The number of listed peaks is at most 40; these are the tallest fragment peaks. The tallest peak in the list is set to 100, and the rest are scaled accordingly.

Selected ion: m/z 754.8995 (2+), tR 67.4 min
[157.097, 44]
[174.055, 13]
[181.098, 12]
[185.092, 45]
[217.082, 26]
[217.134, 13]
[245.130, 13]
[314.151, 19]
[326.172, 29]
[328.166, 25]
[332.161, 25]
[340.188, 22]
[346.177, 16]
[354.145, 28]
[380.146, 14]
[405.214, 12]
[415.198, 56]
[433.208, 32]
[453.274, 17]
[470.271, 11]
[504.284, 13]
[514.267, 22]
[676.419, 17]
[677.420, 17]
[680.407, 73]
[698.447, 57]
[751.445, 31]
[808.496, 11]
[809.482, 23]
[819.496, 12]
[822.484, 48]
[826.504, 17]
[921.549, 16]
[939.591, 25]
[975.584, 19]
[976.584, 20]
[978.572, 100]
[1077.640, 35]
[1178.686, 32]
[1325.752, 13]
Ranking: {"TDYW[Trp->Kynurenin]LQPEIIVK": 0.40}
Observed mass: 1507.784 Da
What each peak is:
- 217.082: b2
- 380.146: b3
- 698.447: y6
- 808.496: y7-H2O
- 809.482: y7-NH3
- 826.504: y7
- 939.591: y8

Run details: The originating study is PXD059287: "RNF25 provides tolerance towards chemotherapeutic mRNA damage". The material is from Homo sapiens. Conditions of this sample: strain: HAP1; material: cells; dose: 5 µM; time: 4 hours; extract: diGly (ubiquitin remnant) peptide enrichment. The proteins underwent trypsin digestion. Precursors were fragmented using HCD; instrument: Q Exactive Plus.